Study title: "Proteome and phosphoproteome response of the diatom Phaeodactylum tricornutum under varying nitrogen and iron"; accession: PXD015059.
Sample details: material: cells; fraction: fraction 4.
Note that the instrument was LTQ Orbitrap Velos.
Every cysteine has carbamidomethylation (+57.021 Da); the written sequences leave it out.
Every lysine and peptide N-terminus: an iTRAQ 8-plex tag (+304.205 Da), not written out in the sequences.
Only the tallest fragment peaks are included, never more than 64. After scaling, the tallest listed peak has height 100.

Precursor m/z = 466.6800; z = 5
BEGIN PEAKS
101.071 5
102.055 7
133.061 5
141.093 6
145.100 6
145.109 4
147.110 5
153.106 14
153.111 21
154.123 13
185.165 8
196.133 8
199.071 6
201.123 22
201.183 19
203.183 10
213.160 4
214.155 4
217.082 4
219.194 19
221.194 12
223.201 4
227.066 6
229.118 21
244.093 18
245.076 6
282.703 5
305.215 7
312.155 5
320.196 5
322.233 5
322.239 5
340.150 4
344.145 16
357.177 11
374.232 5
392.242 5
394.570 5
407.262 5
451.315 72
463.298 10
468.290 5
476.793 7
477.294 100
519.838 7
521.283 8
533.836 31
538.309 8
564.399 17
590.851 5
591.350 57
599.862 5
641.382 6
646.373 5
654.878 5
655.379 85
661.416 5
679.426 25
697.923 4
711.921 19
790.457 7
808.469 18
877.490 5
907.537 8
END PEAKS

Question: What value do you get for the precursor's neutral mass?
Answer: Taking the proton mass 1.00728 off the m/z and then multiplying by 5 gives 2328.364 Da.

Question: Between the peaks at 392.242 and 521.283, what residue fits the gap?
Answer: The match is glutamate (E): gap 129.041, residue mass 129.043.

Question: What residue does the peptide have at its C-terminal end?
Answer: Lysine, written K.

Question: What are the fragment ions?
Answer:
| m/z | ion |
|---|---|
| 101.07 | imm. Q |
| 102.06 | imm. E |
| 185.17 | IV-CO internal |
| 201.12 | ID-CO internal |
| 213.16 | IV internal |
| 217.08 | ED-CO internal |
| 227.07 | ED-H2O internal |
| 229.12 | ID internal |
| 244.09 | DQ internal |
| 245.08 | ED internal |
| 282.70 | y2(2+) |
| 305.22 | tag ion |
| 344.15 | VED internal |
| 357.18 | IDQ internal |
| 392.24 | b1 |
| 451.32 | y1 |
| 468.29 | b3-H2O(2+) |
| 477.29 | b3(2+) |
| 521.28 | b2 |
| 533.84 | b4(2+) |
| 564.40 | y2 |
| 591.35 | b5(2+) |
| 646.37 | b6-H2O(2+) |
| 655.38 | b6(2+) |
| 661.42 | y3-H2O |
| 679.43 | y3 |
| 711.92 | b7(2+) |
| 790.46 | y4-H2O |
| 808.47 | y4 |
| 907.54 | y5 |

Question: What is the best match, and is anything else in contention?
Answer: {"SEKIDQIVEDLK": "very strong, 99%"}

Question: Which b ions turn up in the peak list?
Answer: b1, b2, b3, b4, b5, b6 and b7.